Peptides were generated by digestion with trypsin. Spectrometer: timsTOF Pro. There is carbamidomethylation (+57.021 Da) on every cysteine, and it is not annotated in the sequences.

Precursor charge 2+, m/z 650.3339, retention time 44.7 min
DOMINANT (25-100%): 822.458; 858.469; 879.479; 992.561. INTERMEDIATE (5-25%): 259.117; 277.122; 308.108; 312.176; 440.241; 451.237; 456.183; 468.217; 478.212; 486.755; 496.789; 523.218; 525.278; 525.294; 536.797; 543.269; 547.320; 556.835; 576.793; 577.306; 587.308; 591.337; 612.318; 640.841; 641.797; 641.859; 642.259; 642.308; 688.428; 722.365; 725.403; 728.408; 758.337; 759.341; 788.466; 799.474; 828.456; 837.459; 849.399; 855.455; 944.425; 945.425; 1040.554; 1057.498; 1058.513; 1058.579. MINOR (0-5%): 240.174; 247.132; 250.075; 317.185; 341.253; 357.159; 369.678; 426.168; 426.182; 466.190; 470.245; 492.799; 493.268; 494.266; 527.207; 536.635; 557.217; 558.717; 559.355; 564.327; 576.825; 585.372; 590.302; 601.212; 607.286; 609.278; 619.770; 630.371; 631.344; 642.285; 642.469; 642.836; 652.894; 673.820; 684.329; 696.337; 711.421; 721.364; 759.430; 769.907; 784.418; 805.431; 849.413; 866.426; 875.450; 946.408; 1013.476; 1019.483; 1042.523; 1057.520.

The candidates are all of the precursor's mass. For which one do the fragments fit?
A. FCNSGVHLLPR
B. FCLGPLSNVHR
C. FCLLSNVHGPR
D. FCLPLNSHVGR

Final answer: B, FCLGPLSNVHR. Ion matches (b and y): 4 for A, 12 for B, 6 for C and 6 for D.

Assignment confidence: secure, 99%
Interpreted peaks:
312.176 → y2
525.294 → y4
612.318 → y5
725.403 → y6
822.458 → y7
879.479 → y8
440.241 → y8^2+
992.561 → y9
496.789 → y9^2+
576.793 → y10^2+
308.108 → b2
478.212 → b4
805.431 → y7-17